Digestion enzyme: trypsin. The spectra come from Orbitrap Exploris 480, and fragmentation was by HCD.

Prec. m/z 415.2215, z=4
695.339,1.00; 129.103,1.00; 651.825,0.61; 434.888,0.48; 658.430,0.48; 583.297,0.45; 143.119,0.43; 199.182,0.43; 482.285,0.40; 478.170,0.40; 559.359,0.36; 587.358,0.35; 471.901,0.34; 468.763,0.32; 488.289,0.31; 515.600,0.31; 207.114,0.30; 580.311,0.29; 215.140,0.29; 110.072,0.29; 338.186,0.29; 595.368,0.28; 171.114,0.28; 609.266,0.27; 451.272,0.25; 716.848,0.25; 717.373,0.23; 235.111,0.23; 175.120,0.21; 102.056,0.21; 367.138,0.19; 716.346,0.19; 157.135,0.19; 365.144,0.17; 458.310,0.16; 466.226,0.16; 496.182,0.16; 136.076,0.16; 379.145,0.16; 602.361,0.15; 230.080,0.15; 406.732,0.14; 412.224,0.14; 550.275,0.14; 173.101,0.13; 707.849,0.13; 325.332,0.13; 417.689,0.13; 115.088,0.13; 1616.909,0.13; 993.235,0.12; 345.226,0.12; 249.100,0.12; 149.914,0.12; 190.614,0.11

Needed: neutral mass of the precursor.
The m/z less the proton mass (1.00728), all multiplied by 4, is 1656.857 Da.

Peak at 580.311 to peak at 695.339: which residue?
Subtraction gives 115.028, which matches the residue mass of aspartate (D) (115.027).

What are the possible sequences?
LIEHNDLKDEIYR (confidence 99%)

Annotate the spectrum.
y1 +R 175.120 | y2 +Y 338.186 | y3 +I 451.272 | y4 +E 580.311 | y5 +D 695.339 | y6 2+ +K 412.224 | y7 2+ +L 468.763 | y9 2+ +ND 583.297 | y10 2+ +H 651.825 | y10 3+ 434.888 | y11 2+ +E 716.346 | y12 3+ +I 515.600 | a2 199.182 | internal-HND 367.138 | internal-EHND 496.182 | immonium E 102.056 | immonium H 110.072 | immonium Y 136.076 | y11 2+ M+1 716.848

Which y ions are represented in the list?
y1, y2, y3, y4, y5, y6, y7, y9, y10, y11 and y12.

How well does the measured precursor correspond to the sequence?
The error is +5.9 ppm, given a calculated m/z of 415.2191.